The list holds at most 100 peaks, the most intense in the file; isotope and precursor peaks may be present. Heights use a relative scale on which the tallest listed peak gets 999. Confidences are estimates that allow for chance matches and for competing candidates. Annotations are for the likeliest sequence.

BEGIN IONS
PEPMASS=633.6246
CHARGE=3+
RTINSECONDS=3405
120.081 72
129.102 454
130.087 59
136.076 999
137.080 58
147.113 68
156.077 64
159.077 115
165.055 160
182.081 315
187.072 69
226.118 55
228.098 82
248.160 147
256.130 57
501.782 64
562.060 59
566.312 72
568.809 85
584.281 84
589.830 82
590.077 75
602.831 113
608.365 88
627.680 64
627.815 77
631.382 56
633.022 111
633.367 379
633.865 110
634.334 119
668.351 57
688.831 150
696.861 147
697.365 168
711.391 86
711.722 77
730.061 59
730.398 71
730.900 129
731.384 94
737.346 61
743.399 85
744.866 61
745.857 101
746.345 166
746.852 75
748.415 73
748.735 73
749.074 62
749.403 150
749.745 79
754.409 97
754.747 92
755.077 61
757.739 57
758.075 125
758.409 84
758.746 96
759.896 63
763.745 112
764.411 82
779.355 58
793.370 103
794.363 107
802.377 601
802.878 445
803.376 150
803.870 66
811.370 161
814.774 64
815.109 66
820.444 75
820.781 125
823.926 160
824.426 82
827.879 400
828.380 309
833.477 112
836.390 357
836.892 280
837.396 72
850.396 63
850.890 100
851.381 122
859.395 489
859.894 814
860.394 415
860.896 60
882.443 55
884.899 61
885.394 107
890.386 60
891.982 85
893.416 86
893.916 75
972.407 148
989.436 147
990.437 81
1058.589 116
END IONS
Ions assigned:
  182.081 y1
  989.436 y8
  836.390 y14²⁺
  893.416 y15²⁺
  228.098 b2
  811.370 b7
  627.815 b11²⁺
  744.866 b13²⁺
  802.377 b14²⁺
  859.395 b15²⁺
  972.407 y8-NH3
  779.355 y13-NH3²⁺
  827.879 y14-NH3²⁺
  884.899 y15-NH3²⁺
  850.396 b15-H2O²⁺
  850.890 b15-NH3²⁺
  584.281 int PNRES
  120.081 imm(F)
  136.076 imm(Y)
  137.080 imm(Y) M+1
  802.878 b14²⁺ M+1
  803.376 b14²⁺ M+2
  803.870 b14²⁺ M+3
  828.380 y14-NH3²⁺ M+1
  836.892 y14²⁺ M+1
  837.396 y14²⁺ M+2
  859.894 b15²⁺ M+1
  860.394 b15²⁺ M+2
  860.896 b15²⁺ M+3
  885.394 y15-NH3²⁺ M+1
  893.916 y15²⁺ M+1
  990.437 y8 M+1
Suggested sequence: (ac)-ANPNRESVSTRFSDNY
Chance of being right: 0.99
Other candidates: nothing close
Modified residues: acetylation on the N-terminus
Calculated mass: 1897.8555 Da
Precursor error: -1.8 ppm
Bond coverage: 8 of 15
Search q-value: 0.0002
Organism: Trichoplusia ni
Measured neutral mass: 1897.852 Da

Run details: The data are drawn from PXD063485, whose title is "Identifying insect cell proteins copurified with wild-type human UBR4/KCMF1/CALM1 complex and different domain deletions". The sample was sourced from Trichoplusia ni. Experimental condition: strain: High Five cells; material: purified recombinant human UBR4/KCMF1/CALM1 complex with copurified insect proteins; extract: HisTrap affinity and size-exclusion purification. Peptides were produced with Asp-N as the protease. Which instrument and fragmentation? Orbitrap Exploris 480 and HCD.